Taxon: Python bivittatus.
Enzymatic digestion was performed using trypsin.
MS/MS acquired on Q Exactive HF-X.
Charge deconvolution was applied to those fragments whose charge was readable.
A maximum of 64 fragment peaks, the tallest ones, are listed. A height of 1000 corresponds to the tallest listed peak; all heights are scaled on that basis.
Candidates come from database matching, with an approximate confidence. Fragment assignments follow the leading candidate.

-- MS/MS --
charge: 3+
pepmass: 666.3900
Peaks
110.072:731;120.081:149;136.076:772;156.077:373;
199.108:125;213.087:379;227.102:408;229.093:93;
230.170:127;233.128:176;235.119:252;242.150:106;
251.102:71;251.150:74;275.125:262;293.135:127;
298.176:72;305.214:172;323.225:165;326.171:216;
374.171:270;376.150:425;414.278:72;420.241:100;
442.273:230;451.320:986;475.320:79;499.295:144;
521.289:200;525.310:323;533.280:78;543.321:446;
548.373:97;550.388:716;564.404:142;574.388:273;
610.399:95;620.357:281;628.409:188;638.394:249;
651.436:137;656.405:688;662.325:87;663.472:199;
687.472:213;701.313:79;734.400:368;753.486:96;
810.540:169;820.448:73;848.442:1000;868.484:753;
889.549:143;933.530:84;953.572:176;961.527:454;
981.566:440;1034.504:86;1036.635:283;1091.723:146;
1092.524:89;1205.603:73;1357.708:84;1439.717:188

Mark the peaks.
y1: 451.32
y2: 550.39
y3: 663.47
y4: 810.54
y6: 1036.64
b1: 420.24
b2: 521.29
b3: 620.36
b4: 734.40
b5: 848.44
b6: 961.53
a5: 820.45
a6: 933.53
int(PEF): 374.17
imm F: 120.08
cleaved tag: 305.21

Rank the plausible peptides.
[TMTpro]-DTVNNLPEFIVK[TMTpro]
Posterior probability: 99%